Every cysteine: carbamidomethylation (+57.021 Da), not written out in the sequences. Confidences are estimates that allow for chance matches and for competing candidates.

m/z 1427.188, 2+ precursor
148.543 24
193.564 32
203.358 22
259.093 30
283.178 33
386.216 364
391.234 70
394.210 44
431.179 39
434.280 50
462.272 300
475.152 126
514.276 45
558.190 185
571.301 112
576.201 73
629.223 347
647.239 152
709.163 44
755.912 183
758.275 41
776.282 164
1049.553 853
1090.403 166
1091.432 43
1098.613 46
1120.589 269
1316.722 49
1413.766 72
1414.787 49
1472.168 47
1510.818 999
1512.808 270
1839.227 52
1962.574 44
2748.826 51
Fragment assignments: 386.22 y(4), 514.28 y(6) +GA, 571.30 y(7) +G, 1049.55 y(13), 1120.59 y(14) +A, 1316.72 y(16) +PV, 1413.77 y(17) +P, 1510.82 y(18) +P, 755.91 y(18)++, 475.15 b(4), 576.20 b(5) +T, 647.24 b(6) +A, 776.28 b(7) +E, 1090.40 b(10) +EQG, 558.19 b(5)-H2O, 629.22 b(6)-H2O, 758.28 b(7)-H2O, 259.09 int EE, 391.23 int PVPP, 431.18 int ETAE, 462.27 int PPPVA
Top candidate: (ac)-MDGETAEEQGGPVPPPVAPGGPGLGGAPGGR
Estimated probability: 0.90
Mods: acetylation on the N-terminus; Elemental formula: C121H189N35O43S; Explained intensity: 84%; From protein: MAP kinase-activated protein kinase 3 (MAPKAPK3, Q16644); Residues: 1-31

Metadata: In terms of species, the sample is from Homo sapiens. Enzyme: trypsin. Frag. method: HCD.